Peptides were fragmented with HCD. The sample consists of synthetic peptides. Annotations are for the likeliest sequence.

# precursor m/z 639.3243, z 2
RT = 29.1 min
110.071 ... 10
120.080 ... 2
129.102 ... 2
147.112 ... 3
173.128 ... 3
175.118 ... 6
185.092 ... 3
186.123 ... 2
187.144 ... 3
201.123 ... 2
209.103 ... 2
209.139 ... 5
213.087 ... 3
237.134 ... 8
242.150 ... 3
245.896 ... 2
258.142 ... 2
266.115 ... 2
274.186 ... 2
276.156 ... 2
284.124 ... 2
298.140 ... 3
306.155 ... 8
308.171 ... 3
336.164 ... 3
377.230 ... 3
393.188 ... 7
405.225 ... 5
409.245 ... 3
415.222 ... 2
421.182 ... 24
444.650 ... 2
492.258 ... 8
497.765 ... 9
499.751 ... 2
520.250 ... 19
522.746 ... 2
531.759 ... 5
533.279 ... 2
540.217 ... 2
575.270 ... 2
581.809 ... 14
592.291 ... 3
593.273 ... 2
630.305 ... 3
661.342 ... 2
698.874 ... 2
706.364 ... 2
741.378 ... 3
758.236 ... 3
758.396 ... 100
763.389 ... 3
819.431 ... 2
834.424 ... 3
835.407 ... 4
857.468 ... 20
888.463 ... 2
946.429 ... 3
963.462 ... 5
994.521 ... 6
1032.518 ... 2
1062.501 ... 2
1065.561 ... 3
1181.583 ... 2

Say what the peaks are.
110.071 = H immonium, 175.118 = y1, 185.092 = a2, 209.103 = internal AH, 209.139 = internal HV-CO, 213.087 = b2, 237.134 = internal HV, 242.150 = internal LAG, 266.115 = b3-H2O, 284.124 = b3, 306.155 = internal PAH, 308.171 = internal AHV, 393.188 = a4, 405.225 = internal PAHV, 421.182 = b4, 492.258 = a5, 497.765 = y9 2+, 520.250 = b5, 533.279 = y10 2+, 581.809 = y11 2+, 661.342 = y6, 741.378 = y7-NH3, 758.396 = y7, 857.468 = y8, 994.521 = y9, 1065.561 = y10

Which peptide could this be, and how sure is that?
DPAHVPMLAGNR
Certainty: 0.99
Competing matches: none close